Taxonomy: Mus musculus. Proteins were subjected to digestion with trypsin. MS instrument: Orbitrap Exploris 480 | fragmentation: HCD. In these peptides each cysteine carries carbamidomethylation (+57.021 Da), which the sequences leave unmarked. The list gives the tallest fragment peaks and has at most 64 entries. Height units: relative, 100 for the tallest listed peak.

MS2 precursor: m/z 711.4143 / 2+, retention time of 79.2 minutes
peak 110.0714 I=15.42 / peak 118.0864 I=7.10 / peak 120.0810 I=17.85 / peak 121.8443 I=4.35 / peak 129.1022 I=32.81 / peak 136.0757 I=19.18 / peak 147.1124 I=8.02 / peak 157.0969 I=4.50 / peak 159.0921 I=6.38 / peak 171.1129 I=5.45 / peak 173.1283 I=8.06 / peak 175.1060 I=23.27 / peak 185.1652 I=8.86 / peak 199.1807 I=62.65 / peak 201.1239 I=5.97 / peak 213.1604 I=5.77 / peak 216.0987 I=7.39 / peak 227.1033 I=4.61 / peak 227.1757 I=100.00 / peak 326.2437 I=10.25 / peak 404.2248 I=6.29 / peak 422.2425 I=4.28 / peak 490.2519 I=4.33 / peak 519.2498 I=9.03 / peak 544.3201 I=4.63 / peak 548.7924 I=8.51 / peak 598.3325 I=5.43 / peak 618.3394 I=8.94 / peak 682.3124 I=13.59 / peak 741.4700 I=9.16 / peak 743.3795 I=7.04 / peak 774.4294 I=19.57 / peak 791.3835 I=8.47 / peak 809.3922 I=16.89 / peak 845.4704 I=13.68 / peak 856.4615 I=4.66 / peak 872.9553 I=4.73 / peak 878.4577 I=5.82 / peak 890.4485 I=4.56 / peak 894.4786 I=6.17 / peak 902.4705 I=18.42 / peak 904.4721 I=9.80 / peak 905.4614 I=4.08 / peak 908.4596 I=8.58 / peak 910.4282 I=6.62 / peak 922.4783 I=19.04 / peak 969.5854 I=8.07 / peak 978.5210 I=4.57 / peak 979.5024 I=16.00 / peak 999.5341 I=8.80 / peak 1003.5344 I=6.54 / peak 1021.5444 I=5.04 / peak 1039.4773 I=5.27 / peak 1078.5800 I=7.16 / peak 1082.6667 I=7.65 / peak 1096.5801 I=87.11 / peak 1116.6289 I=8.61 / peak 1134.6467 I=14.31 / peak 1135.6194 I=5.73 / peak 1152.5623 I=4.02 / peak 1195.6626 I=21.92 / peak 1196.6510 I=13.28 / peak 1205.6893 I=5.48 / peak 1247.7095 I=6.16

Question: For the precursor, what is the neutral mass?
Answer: Result 1420.814 Da; calc: (m/z − 1.00728) × 2.

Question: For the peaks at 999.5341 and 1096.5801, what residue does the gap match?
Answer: Subtraction gives 97.0460, which matches the residue mass of proline (P) (97.0528).

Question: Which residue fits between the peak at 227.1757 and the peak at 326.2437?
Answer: The distance between the peaks is 99.0680, which fits the residue mass of valine (V), 99.0684.

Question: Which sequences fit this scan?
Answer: LIVPPHLGYGSIGV [near certain]

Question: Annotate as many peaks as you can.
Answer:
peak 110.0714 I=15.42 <imm H> / peak 118.0864 I=7.10 <y1> / peak 120.0810 I=17.85 <n/a> / peak 121.8443 I=4.35 <n/a> / peak 129.1022 I=32.81 <n/a> / peak 136.0757 I=19.18 <imm Y> / peak 147.1124 I=8.02 <n/a> / peak 157.0969 I=4.50 <y2-H2O> / peak 159.0921 I=6.38 <n/a> / peak 171.1129 I=5.45 <int. LG> / peak 173.1283 I=8.06 <int. SI-CO> / peak 175.1060 I=23.27 <y2> / peak 185.1652 I=8.86 <int. IV-CO> / peak 199.1807 I=62.65 <a2> / peak 201.1239 I=5.97 <int. SI> / peak 213.1604 I=5.77 <int. IV> / peak 216.0987 I=7.39 <n/a> / peak 227.1033 I=4.61 <n/a> / peak 227.1757 I=100.00 <b2> / peak 326.2437 I=10.25 <b3> / peak 404.2248 I=6.29 <n/a> / peak 422.2425 I=4.28 <n/a> / peak 490.2519 I=4.33 <n/a> / peak 519.2498 I=9.03 <n/a> / peak 544.3201 I=4.63 <n/a> / peak 548.7924 I=8.51 <y11++> / peak 598.3325 I=5.43 <y12++> / peak 618.3394 I=8.94 <n/a> / peak 682.3124 I=13.59 <n/a> / peak 741.4700 I=9.16 <n/a> / peak 743.3795 I=7.04 <n/a> / peak 774.4294 I=19.57 <n/a> / peak 791.3835 I=8.47 <n/a> / peak 809.3922 I=16.89 <n/a> / peak 845.4704 I=13.68 <n/a> / peak 856.4615 I=4.66 <n/a> / peak 872.9553 I=4.73 <n/a> / peak 878.4577 I=5.82 <n/a> / peak 890.4485 I=4.56 <n/a> / peak 894.4786 I=6.17 <n/a> / peak 902.4705 I=18.42 <y9> / peak 904.4721 I=9.80 <n/a> / peak 905.4614 I=4.08 <n/a> / peak 908.4596 I=8.58 <n/a> / peak 910.4282 I=6.62 <n/a> / peak 922.4783 I=19.04 <n/a> / peak 969.5854 I=8.07 <n/a> / peak 978.5210 I=4.57 <n/a> / peak 979.5024 I=16.00 <n/a> / peak 999.5341 I=8.80 <y10> / peak 1003.5344 I=6.54 <n/a> / peak 1021.5444 I=5.04 <n/a> / peak 1039.4773 I=5.27 <n/a> / peak 1078.5800 I=7.16 <y11-H2O> / peak 1082.6667 I=7.65 <n/a> / peak 1096.5801 I=87.11 <y11> / peak 1116.6289 I=8.61 <b11-H2O> / peak 1134.6467 I=14.31 <b11> / peak 1135.6194 I=5.73 <n/a> / peak 1152.5623 I=4.02 <n/a> / peak 1195.6626 I=21.92 <y12> / peak 1196.6510 I=13.28 <n/a> / peak 1205.6893 I=5.48 <n/a> / peak 1247.7095 I=6.16 <b12>

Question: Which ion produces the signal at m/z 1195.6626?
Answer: The peak at m/z 1195.6626 is assigned to y12, which represents the last 12 residues (VPPHLGYGSIGV), charge 1+.

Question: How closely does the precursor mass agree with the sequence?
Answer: Taking 711.4112 as the calculated m/z, the error equals +4.4 ppm.

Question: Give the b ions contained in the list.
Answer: b2, b3, b11 and b12.

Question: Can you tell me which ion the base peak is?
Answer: The peak at m/z 227.1757 is the ion b2, which here means the first 2 residues (LI), charge 1+.